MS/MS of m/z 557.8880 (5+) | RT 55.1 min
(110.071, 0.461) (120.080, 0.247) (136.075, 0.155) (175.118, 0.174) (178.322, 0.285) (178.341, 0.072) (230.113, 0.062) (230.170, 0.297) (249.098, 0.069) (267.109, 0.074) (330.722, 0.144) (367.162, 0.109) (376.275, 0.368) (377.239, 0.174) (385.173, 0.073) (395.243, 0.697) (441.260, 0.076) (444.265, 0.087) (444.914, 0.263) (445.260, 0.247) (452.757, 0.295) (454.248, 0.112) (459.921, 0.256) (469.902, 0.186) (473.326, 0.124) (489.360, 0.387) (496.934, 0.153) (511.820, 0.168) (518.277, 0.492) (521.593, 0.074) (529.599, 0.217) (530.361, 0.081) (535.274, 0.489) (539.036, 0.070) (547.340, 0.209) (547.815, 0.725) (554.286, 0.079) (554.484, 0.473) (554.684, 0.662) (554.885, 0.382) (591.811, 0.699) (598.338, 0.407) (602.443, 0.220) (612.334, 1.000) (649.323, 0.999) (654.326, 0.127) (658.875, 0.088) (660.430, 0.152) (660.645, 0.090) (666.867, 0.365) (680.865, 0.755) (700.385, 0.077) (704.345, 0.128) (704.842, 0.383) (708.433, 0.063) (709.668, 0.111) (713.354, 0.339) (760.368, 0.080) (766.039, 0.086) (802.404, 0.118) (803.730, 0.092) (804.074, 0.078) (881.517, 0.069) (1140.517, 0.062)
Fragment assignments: 175.118 [y(1) +R], 330.722 [y(3)++ +QK[TMT6plex]], 395.243 [y(4)++ +E], 452.757 [y(5)++ +D], 518.277 [y(6)++ +M], 591.811 [y(7)++ +F], 649.323 [y(8)++ +D], 713.354 [y(9)++ +Q], 521.593 [y(10)+++ +H], 766.039 [y(16)+++], 803.730 [y(17)+++ +L], 377.239 [b(1) +[TMT6plex]-F], 547.340 [b(3) +LG], 660.430 [b(4) +L], 547.815 [b(7)++ +YRD], 612.334 [b(8)++ +E], 680.865 [b(9)++ +H], 454.248 [b(9)+++], 496.934 [b(10)+++ +Q], 802.404 [b(11)++ +D], 535.274 [b(11)+++], 704.345 [y(9)-H2O++], 704.842 [y(9)-NH3++], 554.286 [prec-H2O^5], 554.484 [prec-NH3^5], 249.098 [internal EH-H2O], 267.109 [internal EH], 110.071 [imm(H)], 120.080 [imm(F)], 136.075 [imm(Y)], 230.170 [intact tag], 554.684 [prec-NH3^5 13C], 554.885 [prec-NH3^5 13C2]
What it could be:
1) [TMT6plex]-FLGLYRDEHQDFMDEQK[TMT6plex]R [high, 99%]
Formula: C118[13C]8H191N31[15N]2O36S
Calculated mass: 2784.4059 Da
Share of listed intensity explained: 70%
Backbone bonds with an ion: 14 of 17
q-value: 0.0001
Protein match: Small ribosomal subunit protein mS33 (MRPS33, Q9Y291)
Protein positions: 67-84
Residues the ladder does not order: Y5-D7, Q16-K17

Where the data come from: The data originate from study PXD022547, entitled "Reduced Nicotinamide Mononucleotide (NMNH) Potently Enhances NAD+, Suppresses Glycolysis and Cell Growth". The specimen is from Homo sapiens. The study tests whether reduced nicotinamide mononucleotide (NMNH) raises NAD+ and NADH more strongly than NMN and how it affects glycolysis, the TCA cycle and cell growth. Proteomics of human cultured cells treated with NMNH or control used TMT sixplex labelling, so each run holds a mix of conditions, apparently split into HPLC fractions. Experimental condition: material: cultured cells. Protein cleavage by trypsin. How were the spectra acquired? On Orbitrap Fusion Lumos, using HCD.